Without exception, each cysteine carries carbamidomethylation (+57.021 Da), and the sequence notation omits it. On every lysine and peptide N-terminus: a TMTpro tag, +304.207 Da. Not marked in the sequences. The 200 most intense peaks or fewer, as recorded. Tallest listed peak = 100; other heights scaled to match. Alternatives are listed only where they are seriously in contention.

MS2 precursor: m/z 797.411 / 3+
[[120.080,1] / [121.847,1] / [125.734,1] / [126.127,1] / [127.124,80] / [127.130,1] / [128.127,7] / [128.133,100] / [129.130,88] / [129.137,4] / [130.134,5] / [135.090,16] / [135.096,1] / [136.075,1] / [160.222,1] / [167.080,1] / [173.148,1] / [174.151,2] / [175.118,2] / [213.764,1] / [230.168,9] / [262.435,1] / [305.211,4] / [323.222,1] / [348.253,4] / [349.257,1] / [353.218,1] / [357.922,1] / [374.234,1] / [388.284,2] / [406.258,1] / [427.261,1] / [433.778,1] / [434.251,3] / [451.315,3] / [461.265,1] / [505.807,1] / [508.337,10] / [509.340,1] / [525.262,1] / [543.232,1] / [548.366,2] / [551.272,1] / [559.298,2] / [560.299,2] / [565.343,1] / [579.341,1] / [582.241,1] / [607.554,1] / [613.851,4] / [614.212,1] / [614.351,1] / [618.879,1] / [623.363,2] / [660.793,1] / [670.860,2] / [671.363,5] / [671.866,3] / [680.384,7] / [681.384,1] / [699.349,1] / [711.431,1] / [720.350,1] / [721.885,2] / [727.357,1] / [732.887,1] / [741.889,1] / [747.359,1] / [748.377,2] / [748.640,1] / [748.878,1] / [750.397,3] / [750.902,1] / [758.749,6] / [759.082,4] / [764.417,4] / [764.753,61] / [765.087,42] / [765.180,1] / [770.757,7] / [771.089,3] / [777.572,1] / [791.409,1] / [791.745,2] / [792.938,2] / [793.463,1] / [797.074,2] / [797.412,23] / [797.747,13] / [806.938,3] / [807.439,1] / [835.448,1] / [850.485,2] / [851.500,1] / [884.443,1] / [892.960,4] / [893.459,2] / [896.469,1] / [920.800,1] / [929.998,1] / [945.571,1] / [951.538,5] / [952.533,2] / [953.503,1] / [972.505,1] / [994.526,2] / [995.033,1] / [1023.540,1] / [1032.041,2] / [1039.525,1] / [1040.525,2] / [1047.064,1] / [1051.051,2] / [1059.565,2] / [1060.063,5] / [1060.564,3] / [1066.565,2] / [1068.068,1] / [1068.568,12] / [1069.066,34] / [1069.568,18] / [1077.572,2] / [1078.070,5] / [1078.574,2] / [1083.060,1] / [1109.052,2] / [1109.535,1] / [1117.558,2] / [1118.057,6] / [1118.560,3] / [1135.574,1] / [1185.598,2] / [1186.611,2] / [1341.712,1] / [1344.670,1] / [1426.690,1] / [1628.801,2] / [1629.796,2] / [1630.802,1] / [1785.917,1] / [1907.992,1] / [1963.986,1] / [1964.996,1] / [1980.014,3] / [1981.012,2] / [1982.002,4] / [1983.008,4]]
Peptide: EKGSFS(+79.97)DTGLGDGK
Probability: 95%
Mods: phosphorylation on S6 | Elemental formula: C82[13C]21H168N19[15N]6O36P | Calculated mass: 2389.2348 Da | Protein's organism: Homo sapiens | Precursor neutral mass: 2389.211 Da
Explained peaks: 128.13 reporter, 129.13 reporter, 127.12 reporter, 764.75 parent-H3PO4^3, 765.09 parent-H3PO4^3 M+1, 797.41 parent^3, 797.75 parent^3 M+1, 508.34 y2, 128.13 reporter, 680.38 y4, 671.36 b7-H3PO4^2, 951.54 y7, 130.13 reporter, 305.21 whole tag, 892.96 b12-H3PO4^2, 613.85 b6-H3PO4^2, 129.14 reporter, 451.32 y1, 671.87 b7-H3PO4^2 M+1, 434.25 b1, 806.94 b10-H3PO4^2, 750.40 b9-H3PO4^2, 791.75 parent-NH3^3, 850.49 y6, 721.89 b8-H3PO4^2, 1066.57 y8, 623.36 y3, 893.46 b12-H3PO4^2 M+1, 791.41 parent-H2O^3, 835.45 b11-H3PO4^2, 720.35 b7^2, 793.46 y5, 930.00 y13-H3PO4^2, 681.38 y4 M+1, 1135.57 y9-H3PO4, 505.81 b4^2, 884.44 b11^2, 579.34 b5^2, 509.34 y2 M+1, 120.08 immonium F, 1426.69 y12-H3PO4, 614.35 b6-H3PO4^2 M+1, 1341.71 b7-H3PO4, 750.90 b9-H3PO4^2 M+1, 807.44 b10-H3PO4^2 M+1, 406.26 a1, 525.26 y8-NH3^2, 433.78 b2^2, 127.13 reporter, 126.13 reporter

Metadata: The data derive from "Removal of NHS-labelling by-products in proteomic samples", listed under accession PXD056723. Organisms in this study: Homo sapiens and Bos taurus. Proteolysis: trypsin. MS/MS on Orbitrap Ascend, fragmentation by HCD.